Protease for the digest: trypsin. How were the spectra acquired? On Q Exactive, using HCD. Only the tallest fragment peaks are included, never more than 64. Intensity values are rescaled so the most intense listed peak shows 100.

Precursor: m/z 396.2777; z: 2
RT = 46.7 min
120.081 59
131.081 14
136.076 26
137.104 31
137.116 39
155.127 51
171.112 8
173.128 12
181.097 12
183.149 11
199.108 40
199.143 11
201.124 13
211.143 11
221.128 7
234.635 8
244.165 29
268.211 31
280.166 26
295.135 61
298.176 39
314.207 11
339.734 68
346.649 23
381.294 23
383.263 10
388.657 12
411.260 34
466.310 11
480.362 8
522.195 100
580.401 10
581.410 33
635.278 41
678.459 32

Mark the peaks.
y1 +K[Label:13C(6)15N(2)] at 155.127; y2 +L at 268.211; y3 +L at 381.294; y4 +V at 480.362; y5 +T at 581.410; y6 +P at 678.459; y6 2+ at 339.734; b2 +LP at 211.143; b4 +TV at 411.260; y1-H2O at 137.116; a2 at 183.149; a4 at 383.263; int(PTV-H2O) at 280.166; int(PTV) at 298.176; int(TVL) at 314.207

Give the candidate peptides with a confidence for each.
LPTVLLK[Label:13C(6)15N(2)] (high)

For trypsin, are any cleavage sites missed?
No, none.

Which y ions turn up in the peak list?
y1, y2, y3, y4, y5 and y6.

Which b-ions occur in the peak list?
b2 and b4.